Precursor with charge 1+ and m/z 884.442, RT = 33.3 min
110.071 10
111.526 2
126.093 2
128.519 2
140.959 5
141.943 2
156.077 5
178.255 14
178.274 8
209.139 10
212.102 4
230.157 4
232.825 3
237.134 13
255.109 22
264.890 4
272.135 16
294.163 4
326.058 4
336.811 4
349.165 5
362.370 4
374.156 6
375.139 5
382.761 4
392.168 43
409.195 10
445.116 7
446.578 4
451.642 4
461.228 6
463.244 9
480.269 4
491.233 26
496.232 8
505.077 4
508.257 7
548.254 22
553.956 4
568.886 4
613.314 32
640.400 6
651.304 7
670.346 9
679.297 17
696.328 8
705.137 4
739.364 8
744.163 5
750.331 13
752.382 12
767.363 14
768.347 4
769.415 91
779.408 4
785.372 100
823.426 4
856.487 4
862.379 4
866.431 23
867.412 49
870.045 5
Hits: {"DRHVGMAV": 0.99}
Chemical formula: C36H61N13O11S | Calculated mass: 883.4334 Da | Bonds covered: 5 of 7 | Organism: Homo sapiens | Order not shown by the fragments: V4-M6
Ion assignments:
110.071 → imm. H
209.139 → int HV-CO
237.134 → int HV
272.135 → b2
409.195 → b3
491.233 → b4-NH3
548.254 → b5-NH3
613.314 → y6
679.297 → b6-NH3
696.328 → b6
739.364 → a7
750.331 → b7-NH3
752.382 → y7-NH3
767.363 → b7
769.415 → y7
866.431 → p-H2O
867.412 → p-NH3

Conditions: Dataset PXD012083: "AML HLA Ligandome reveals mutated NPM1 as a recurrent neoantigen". The sample was taken from Homo sapiens. Sample details: clinical group: acute myeloid leukemia; extract: HLA-bound peptides (immunoprecipitation). Peptides analyzed as is, no protease digest. Fragmentation | HCD.